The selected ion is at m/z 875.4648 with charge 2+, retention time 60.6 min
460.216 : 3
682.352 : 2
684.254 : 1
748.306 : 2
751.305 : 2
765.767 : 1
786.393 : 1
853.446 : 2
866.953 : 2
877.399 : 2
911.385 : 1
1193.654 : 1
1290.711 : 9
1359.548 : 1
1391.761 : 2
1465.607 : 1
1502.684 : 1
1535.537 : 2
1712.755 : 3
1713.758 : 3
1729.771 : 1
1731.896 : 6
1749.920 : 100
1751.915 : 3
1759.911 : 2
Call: QT(-h2o)FTPPPQLQQQQVK
Chance of being right: 0.35
Next best: none in contention
Precursor neutral mass: 1748.915 Da
Peak annotations:
- b4, 460.216
- precursor-NH3^2+, 866.953
- y10, 1193.654
- y11, 1290.711
- y12, 1391.761
- precursor, 1749.920

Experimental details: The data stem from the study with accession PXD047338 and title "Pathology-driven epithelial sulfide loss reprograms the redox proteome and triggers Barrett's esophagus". This sample is of Homo sapiens origin. Conditions of this sample: material: esophageal biopsy. Enzyme: trypsin. Data acquired on timsTOF Pro 2.